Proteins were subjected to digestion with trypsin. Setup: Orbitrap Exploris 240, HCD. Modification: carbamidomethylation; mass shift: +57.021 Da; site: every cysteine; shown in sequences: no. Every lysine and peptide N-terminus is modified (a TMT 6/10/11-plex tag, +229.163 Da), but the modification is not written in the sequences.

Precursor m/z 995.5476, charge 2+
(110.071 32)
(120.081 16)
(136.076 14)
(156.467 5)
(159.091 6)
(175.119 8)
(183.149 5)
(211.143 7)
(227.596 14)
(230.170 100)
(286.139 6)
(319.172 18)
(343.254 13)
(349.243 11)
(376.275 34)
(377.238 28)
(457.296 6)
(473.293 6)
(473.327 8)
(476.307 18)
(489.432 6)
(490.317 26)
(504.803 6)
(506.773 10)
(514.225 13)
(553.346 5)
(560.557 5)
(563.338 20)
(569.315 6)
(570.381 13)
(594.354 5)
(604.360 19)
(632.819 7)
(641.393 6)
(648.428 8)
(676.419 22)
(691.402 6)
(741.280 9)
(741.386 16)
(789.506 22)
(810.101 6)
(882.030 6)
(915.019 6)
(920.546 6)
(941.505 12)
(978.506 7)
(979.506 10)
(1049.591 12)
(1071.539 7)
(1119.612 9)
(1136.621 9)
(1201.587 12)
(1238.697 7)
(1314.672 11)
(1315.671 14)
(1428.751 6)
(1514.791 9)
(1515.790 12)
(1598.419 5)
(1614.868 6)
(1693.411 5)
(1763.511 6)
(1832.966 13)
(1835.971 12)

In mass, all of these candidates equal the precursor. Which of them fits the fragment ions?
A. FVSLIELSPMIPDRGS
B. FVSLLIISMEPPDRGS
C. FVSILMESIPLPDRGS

It is C, FVSILMESIPLPDRGS.

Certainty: 99%
Assignments:
* 319.172 = y3
* 741.386 = y7
* 941.505 = y9
* 1201.587 = y11
* 1314.672 = y12
* 1514.791 = y14
* 377.238 = b1
* 476.307 = b2
* 563.338 = b3
* 676.419 = b4
* 789.506 = b5
* 920.546 = b6
* 1049.591 = b7
* 1136.621 = b8
* 514.225 = y5-NH3
* 349.243 = a1
* 648.428 = a4
* 120.081 = F immonium
* 230.170 = intact tag
* 1315.671 = y12 isotope
* 1515.790 = y14 isotope